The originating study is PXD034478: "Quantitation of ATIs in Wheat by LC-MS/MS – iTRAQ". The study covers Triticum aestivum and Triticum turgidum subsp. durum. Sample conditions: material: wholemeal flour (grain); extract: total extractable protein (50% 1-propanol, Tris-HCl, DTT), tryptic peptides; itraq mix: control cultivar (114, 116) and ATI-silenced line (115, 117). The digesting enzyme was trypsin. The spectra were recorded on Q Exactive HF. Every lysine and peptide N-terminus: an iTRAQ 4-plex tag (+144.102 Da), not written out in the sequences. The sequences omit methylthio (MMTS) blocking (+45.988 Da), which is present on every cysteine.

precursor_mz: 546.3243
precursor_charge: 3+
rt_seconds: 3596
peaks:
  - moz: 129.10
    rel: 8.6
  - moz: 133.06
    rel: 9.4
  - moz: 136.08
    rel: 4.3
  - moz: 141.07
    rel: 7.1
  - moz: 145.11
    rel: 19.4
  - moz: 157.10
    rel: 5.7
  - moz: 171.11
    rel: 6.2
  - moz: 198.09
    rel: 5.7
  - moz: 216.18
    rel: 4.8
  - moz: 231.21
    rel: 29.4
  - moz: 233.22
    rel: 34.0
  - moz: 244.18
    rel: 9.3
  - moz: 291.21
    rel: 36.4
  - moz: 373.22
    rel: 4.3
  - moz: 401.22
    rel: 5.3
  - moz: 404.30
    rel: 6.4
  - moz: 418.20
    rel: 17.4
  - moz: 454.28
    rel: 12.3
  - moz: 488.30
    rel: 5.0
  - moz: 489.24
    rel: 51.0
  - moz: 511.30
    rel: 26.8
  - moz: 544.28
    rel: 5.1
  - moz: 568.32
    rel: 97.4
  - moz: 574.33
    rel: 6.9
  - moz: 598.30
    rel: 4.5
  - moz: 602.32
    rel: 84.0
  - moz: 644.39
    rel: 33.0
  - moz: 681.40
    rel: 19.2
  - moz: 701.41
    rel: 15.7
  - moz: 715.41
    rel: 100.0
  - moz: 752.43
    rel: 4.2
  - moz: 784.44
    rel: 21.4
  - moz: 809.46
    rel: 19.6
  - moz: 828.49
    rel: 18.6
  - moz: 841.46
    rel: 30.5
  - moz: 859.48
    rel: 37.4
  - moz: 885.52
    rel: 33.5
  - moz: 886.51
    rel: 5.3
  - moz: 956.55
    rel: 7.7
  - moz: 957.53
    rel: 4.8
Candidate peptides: {"ASDAILLGAIGGYK": "high, 99%"}
Mods: only the fixed ones | Bonds covered: 11 of 13 | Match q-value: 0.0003 | Observed mass: 1635.951 Da | Order not fixed by the main ion series: A1-D3
Peak identities: 291.21: y1; 454.28: y2; 511.30: y3; 568.32: y4; 681.40: y5; 809.46: y7; 418.20: b3; 489.24: b4; 602.32: b5; 715.41: b6; 828.49: b7; 885.52: b8; 956.55: b9; 574.33: a5; 171.11: LG internal; 136.08: imm(Y); 145.11: tag ion
Probably co-isolated: VPFGVGTGVGG [z=2] - 133.06: y2; 488.30: b3; 644.39: b5; 701.41: b6; 859.48: b8